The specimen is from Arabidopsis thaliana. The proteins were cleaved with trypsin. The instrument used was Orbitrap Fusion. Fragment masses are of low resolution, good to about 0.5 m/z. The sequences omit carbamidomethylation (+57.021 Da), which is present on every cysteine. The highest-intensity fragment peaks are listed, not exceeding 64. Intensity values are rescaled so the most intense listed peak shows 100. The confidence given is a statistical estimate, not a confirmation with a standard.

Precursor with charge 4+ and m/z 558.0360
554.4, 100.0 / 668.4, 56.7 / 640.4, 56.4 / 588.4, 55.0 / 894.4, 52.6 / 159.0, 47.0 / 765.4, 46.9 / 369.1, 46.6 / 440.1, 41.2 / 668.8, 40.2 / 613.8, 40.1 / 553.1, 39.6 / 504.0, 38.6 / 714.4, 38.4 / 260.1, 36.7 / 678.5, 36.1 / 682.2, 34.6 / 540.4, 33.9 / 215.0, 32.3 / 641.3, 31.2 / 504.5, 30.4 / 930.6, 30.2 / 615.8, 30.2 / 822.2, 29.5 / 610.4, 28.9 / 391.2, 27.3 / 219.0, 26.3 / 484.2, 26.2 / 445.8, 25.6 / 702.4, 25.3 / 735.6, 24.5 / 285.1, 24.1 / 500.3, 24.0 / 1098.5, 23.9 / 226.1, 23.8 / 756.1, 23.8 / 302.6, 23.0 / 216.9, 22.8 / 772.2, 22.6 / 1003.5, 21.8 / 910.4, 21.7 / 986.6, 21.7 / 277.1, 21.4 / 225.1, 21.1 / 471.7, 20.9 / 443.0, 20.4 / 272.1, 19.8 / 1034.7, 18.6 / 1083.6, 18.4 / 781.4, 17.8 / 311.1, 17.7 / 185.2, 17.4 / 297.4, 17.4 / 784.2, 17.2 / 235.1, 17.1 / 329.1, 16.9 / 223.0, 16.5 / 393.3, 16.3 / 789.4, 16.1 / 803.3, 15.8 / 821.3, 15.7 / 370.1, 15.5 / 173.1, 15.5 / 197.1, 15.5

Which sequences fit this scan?
DRPPSSYSLKM(+15.99)ESFNTLLK, 99%

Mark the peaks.
b3²⁺ (185.2); y2 (260.1); b2 (272.1); b5²⁺ (277.1); b3 (369.1); b3 13C (370.1); b8²⁺ (445.8); b5 (553.1); y5 (588.4); y10²⁺ (613.8); y12²⁺ (714.4); y6 (735.6); b7 (803.3); b14²⁺ (821.3); y7 (822.2); b9 (1003.5); y9 (1098.5)